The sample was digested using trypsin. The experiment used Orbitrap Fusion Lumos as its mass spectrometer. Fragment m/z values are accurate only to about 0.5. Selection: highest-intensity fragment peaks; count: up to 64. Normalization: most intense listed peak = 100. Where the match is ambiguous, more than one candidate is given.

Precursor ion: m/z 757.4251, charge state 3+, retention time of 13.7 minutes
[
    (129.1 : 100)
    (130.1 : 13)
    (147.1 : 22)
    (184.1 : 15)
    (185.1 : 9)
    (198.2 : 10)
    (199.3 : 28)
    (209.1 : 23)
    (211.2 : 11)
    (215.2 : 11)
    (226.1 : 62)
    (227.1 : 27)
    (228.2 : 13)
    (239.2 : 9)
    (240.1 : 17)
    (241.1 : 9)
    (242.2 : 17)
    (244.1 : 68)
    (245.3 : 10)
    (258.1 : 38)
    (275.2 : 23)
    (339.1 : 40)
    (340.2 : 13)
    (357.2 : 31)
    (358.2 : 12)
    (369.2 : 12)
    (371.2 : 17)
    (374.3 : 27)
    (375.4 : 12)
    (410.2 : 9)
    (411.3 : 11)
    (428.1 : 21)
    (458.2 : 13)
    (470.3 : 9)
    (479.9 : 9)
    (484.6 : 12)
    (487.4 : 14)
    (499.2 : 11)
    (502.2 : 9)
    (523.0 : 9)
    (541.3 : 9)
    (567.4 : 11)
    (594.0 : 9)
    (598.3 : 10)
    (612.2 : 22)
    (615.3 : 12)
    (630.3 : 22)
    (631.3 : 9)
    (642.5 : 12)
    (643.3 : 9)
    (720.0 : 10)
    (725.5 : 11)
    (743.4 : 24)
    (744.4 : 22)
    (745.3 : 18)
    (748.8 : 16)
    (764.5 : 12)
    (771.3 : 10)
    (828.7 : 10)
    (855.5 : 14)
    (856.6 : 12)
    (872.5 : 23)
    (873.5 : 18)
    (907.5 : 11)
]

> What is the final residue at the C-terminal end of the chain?
It is lysine (K).

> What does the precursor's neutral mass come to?
A neutral mass of 2269.253 Da follows from (m/z − 1.00728) × 3.

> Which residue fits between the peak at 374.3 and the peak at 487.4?
Here the gap is 113.1, a match for leucine or isoleucine (L/I) with its residue mass of 113.1.

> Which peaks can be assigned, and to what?
y1-H2O = 129.1, y1 = 147.1, b2-H2O = 226.1, b2 = 244.1, y2-NH3 = 258.1, y2 = 275.2, b3-H2O = 339.1, b3 = 357.2, y3 = 374.3, b4 = 458.2, y4-NH3 = 470.3, y4 = 487.4, b5-H2O or b10-H2O(2+) = 541.3, y5 = 615.3, b6 = 630.3, b6 isotope = 631.3, b15(2+) = 828.7, b8-H2O or y7-NH3 = 855.5, y7 = 872.5

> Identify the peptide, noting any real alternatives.
DKLTTADKLLGELQEQIVQK [0.99]